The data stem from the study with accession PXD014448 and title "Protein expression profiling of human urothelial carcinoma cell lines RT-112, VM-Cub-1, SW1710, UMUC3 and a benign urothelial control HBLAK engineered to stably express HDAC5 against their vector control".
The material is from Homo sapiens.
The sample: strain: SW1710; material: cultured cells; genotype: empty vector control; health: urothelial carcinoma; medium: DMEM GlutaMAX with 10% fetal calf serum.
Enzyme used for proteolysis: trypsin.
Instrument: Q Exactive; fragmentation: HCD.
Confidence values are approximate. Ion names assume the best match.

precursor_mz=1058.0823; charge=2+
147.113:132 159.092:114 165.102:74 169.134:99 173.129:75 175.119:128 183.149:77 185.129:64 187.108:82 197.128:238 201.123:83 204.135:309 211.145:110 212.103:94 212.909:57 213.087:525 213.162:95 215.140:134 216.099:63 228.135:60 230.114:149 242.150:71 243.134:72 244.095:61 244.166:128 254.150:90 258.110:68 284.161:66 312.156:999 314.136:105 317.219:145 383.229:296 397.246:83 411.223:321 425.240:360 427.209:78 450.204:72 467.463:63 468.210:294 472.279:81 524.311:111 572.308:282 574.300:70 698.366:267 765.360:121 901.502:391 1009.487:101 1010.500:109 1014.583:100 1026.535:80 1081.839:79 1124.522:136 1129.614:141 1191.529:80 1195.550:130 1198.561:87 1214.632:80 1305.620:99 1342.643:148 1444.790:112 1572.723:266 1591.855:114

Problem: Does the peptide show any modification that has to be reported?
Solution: No, none to report.

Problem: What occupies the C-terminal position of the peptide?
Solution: Lysine (K)

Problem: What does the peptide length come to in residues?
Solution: A total of 20 residues.

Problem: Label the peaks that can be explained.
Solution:
m/z 147.113: y1
m/z 169.134: a2
m/z 187.108: y2-NH3
m/z 197.128: b2
m/z 204.135: y2
m/z 284.161: a3
m/z 312.156: b3
m/z 314.136: internal PTD
m/z 317.219: y3
m/z 383.229: a4
m/z 411.223: b4
m/z 425.240: internal PDVL
m/z 524.311: b5
m/z 572.308: internal PDVLF
m/z 901.502: y9
m/z 1014.583: y10
m/z 1129.614: y11
m/z 1444.790: y14
m/z 1591.855: y15

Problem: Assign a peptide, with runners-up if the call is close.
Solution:
#1 VPDVLFTTIDLPTDATVIGK (0.99)
Another precursor seems to contribute: AGTLSITEFADMLSGNAGGFR (2+, m/z 1058.01): y1 175.119, b3 230.114, y8 765.360, y10 1009.487, y11 1124.522, y12 1195.550